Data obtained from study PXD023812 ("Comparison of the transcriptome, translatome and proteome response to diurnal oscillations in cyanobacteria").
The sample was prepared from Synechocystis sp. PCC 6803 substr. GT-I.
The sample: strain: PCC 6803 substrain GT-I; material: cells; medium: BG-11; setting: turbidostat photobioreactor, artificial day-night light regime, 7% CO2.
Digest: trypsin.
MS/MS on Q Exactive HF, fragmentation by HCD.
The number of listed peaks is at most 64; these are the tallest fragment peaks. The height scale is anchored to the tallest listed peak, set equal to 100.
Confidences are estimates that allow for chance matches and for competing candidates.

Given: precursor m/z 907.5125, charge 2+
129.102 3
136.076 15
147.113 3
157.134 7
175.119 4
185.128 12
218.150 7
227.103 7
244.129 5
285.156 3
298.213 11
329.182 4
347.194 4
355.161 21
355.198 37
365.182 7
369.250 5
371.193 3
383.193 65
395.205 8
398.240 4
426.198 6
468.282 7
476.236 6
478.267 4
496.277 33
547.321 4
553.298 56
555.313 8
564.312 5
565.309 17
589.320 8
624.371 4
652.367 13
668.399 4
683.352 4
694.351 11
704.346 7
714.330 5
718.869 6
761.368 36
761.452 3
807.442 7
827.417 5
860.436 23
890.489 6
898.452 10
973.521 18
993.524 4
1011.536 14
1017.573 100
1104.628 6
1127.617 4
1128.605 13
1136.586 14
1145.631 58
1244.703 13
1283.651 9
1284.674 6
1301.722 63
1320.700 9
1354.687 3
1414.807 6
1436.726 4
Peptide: QSALLGVQPLLEGLGYR (near certain)
Chemical formula: C82H136N22O24
Precursor error: +0.4 ppm
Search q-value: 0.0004
Neutral mass: 1813.010 Da
Explained peaks:
immonium Y	136.076
y_1	175.119
int GVQ	285.156
b_4-NH3	383.193
y_3	395.205
int LGVQ	398.240
b_5-NH3	496.277
b_6-NH3	553.298
y_10-H2O 2+	564.312
y_5	565.309
b_7-NH3	652.367
y_6	694.351
y_7	807.442
y_9	1017.573
y_10-H2O	1127.617
y_10-NH3	1128.605
y_10	1145.631
y_11	1244.703
y_12	1301.722
y_13	1414.807
Probably co-isolated: AILAGELDDLPEQAFYLVGDIEEAK (3+, m/z 907.13): y_1 147.113, b_2 185.128, y_2 218.150, b_3 298.213, y_3 347.194, b_4 369.250, y_4 476.236, b_6 555.313, y_5 589.320, b_7 668.399, y_6 704.346, y_7 761.368, y_8 860.436, b_9 898.452, y_9 973.521, b_10 1011.536, y_10 1136.586, y_11 1283.651, y_12 1354.687, b_14 1436.726